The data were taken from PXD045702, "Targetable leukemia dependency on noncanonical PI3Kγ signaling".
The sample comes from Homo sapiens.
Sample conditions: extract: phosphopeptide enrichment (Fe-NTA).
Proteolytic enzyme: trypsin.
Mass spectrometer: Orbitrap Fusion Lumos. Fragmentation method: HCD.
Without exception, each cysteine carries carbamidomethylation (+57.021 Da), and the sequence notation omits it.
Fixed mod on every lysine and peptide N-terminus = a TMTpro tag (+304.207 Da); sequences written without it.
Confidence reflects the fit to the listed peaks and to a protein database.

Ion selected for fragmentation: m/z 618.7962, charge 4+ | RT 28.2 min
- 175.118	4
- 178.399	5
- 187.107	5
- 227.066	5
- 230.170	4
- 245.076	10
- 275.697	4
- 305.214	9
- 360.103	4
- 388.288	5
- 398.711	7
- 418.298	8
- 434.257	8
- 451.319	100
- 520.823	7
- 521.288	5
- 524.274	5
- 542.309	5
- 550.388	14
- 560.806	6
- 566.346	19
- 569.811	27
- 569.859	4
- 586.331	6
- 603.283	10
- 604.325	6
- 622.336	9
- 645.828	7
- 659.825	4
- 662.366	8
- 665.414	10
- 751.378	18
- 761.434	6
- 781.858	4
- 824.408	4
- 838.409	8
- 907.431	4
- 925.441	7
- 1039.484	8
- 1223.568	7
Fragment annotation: 451.319 [y1]; 550.388 [y2]; 275.697 [y2^2+]; 665.414 [y3]; 434.257 [b1]; 521.288 [b2]; 622.336 [b3]; 751.378 [b4]; 838.409 [b5]; 925.441 [b6]; 1039.484 [b7]; 604.325 [b3-H2O]; 907.431 [b6-H2O]; 1223.568 [b9-H3PO4]; 227.066 [internal-ED-H2O]; 245.076 [internal-ED]; 360.103 [internal-DED]; 305.214 [cleaved tag]
Call: ESTESSNT[Phospho]TIEDEDVK
Confidence: 50%
Next best: ESTESSNTT[Phospho]IEDEDVK 45%
From protein: Calcium/calmodulin-dependent protein kinase type II subunit delta (CAMK2D, Q13557) | Protein positions: 329-344 | Protein's organism: Homo sapiens | Precursor neutral mass: 2471.156 Da